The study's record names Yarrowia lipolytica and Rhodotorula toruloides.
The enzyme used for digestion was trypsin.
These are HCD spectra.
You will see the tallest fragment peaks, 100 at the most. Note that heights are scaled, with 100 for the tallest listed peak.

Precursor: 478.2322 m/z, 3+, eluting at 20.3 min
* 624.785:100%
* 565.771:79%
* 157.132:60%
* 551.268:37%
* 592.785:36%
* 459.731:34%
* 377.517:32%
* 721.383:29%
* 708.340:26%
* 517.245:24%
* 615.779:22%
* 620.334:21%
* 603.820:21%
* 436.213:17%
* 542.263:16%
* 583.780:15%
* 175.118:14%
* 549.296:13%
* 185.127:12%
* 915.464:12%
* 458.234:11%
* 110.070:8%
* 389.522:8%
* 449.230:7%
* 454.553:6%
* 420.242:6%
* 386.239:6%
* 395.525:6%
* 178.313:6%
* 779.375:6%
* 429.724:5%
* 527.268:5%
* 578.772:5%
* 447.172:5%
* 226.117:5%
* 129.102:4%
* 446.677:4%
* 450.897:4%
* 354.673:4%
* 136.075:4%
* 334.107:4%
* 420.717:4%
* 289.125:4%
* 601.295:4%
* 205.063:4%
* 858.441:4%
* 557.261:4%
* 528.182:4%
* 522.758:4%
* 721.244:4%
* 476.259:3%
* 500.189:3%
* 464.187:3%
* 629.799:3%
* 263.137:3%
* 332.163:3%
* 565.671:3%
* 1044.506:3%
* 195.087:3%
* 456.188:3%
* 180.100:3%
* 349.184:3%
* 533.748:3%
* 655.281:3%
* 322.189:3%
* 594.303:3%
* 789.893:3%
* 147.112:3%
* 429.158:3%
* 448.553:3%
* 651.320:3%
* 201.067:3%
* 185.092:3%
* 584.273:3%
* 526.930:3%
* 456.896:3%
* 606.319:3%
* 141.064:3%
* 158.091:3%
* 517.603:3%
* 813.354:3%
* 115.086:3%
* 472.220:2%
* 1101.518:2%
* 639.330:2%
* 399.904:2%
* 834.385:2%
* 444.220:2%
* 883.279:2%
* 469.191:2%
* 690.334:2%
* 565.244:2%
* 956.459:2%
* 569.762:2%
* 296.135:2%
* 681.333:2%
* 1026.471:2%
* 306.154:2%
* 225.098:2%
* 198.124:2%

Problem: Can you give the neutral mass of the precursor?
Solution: Result 1431.675 Da; calc: (m/z − 1.00728) × 3.

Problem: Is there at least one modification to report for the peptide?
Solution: Yes. Present: oxidation on M3.

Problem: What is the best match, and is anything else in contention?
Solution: AIM[Oxidation]GEGHTALSSSR (0.99)

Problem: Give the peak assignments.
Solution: immonium H (110.07) | a2 (157.13) | y1-17 (158.09) | y1 (175.12) | b2 (185.13) | int(GH) (195.09) | int(M[Oxidation]G) (205.06) | int(GHT) (296.14) | b3 (332.16) | int(M[Oxidation]GE) (334.11) | y3 (349.18) | y8-18(2+) (420.72) | y8(2+) (429.72) | y4 (436.21) | y9-18(2+) (449.23) | y13(3+) (454.55) | y9(2+) (458.23) | y10(2+) (522.76) | b11-18(2+) (533.75) | y11-18(2+) (542.26) | y5 (549.30) | y11(2+) (551.27) | y12-64(2+) (592.79) | y12-18(2+) (615.78) | y6 (620.33) | y12(2+) (624.79) | b13(2+) (629.80) | y13(2+) (681.33) | y7 (721.38) | b8 (813.35) | y8 (858.44) | y9 (915.46) | y10 (1044.51) | y11 (1101.52)